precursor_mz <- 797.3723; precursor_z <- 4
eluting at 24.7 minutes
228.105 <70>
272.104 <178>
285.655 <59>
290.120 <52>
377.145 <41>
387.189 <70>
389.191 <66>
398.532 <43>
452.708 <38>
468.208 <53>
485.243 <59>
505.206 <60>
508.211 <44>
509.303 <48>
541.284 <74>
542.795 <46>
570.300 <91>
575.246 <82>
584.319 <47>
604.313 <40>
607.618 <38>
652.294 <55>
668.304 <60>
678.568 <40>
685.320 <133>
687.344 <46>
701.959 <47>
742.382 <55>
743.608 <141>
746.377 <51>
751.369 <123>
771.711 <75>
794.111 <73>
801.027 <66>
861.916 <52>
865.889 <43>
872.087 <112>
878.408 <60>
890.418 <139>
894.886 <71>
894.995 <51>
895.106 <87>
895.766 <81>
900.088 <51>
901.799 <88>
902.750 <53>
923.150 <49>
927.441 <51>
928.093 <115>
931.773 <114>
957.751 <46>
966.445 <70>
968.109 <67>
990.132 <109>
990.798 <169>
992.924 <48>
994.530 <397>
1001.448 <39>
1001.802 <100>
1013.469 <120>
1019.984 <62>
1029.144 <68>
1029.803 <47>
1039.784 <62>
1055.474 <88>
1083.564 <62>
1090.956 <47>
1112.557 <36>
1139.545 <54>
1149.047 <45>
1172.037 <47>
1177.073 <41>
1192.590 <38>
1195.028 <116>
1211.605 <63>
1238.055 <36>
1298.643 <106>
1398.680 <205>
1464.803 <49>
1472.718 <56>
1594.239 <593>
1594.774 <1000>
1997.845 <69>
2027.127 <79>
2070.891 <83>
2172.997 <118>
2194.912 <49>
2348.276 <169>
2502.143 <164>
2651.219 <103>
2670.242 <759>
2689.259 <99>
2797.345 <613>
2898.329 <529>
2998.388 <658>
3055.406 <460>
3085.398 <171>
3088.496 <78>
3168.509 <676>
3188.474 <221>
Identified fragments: 570.300: y5, 285.655: y5^2, 685.320: y6, 994.530: y9, 541.284: y10^2, 1398.680: y13, 2998.388: y28, 3085.398: y29, 1029.144: y29^3, 377.145: b4, 505.206: b5, 894.886: b17^2, 1195.028: b23^2, 2502.143: b24, 668.304: y6-NH3, 1192.590: y11-H2O
Peptide call: TSGMQFCVKM[+15.9949]SAVEGICTSESPVIDHQGTK
Estimated confidence: high
Could also be: none in contention
Precursor mass error: +3.1 ppm; Explained intensity: 19%; Bond coverage: 10 of 29; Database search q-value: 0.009; Protein's organism: Homo sapiens; Measured neutral mass: 3185.460 Da

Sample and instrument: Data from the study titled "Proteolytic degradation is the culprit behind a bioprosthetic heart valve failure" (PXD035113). The sample analysed here came from Homo sapiens. Digestion was done with trypsin. Mass spectrometer used: maXis.